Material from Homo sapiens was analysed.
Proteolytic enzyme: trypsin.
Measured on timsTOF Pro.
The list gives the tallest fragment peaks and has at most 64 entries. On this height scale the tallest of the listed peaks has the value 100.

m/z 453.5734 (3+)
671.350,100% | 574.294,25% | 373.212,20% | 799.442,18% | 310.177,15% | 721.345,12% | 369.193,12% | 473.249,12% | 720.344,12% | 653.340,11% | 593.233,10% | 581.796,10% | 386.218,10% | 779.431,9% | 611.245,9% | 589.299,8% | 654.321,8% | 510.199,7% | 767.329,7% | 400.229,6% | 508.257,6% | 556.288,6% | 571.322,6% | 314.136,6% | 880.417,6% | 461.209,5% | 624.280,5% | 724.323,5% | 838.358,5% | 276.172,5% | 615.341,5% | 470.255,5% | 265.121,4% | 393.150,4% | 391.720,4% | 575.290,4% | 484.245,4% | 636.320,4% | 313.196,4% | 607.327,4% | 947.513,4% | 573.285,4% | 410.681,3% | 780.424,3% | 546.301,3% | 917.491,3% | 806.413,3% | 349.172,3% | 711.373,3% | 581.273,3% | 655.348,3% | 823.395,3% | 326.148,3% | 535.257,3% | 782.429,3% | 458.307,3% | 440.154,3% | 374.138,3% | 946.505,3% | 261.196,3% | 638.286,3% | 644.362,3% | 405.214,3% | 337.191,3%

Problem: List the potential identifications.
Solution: VPSEFKPTSPNR, probability 99%

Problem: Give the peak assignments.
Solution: y3 (386.218), y4 (473.249), y5 (574.294), y6 (671.350), y7 (799.442), y7²⁺ (400.229), y8 (946.505), y10²⁺ (581.796), y3-NH3 (369.193), y5-H2O (556.288), y6-H2O (653.340), y6-NH3 (654.321), y7-NH3 (782.429), y10-NH3²⁺ (573.285), internal-FK (276.172), internal-PSE (314.136), internal-EFK (405.214), internal-PSEFK (589.299)

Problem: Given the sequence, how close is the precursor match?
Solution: The calculated m/z equals 453.5736; accordingly, the error equals -0.5 ppm.